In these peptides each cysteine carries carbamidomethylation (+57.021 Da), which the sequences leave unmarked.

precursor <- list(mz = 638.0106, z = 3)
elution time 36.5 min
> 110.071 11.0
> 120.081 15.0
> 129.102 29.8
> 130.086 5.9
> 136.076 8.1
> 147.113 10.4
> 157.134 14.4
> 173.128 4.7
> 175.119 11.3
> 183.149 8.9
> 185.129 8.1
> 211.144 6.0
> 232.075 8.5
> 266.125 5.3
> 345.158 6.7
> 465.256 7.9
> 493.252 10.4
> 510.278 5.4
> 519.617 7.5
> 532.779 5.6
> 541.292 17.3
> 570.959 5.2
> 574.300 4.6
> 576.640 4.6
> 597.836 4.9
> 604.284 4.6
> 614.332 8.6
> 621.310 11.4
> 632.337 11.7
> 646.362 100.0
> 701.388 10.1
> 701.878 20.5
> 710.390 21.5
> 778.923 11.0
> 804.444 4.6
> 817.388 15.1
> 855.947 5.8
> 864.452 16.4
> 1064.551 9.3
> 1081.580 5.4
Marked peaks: y1 +R at 175.119; y8 at 1081.580; y8(2+) at 541.292; y9(2+) +L at 597.836; y10(2+) +P at 646.362; y11(2+) +Q at 710.390; y12(2+) +H at 778.923; y14(2+) +GN at 864.452; y14(3+) at 576.640; y15(3+) +L at 614.332; b2 +AL at 185.129; b5 +GNH at 493.252; b6 +Q at 621.310; y6-NH3 at 804.444; y8-NH3 at 1064.551; y8-NH3(2+) at 532.779; y11-H2O(2+) at 701.388; y11-NH3(2+) at 701.878; y14-NH3(2+) at 855.947; b6-NH3 at 604.284; a2 at 157.134; a5 at 465.256; parent-NH3(3+) at 632.337; internal-PL-CO at 183.149; internal-PL at 211.144; internal-HQ at 266.125; H immonium at 110.071; F immonium at 120.081; Y immonium at 136.076
Assignment: ALGNHQPLPYIERFTR [highly likely]
Elemental formula: C87H134N26O23
Intensity explained: 79%
Residues whose order the peaks leave open: G3-N4, P9-T15

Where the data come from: Conditions of this sample: run type: standard. Method used for fragmentation: HCD. Material: synthetic peptides.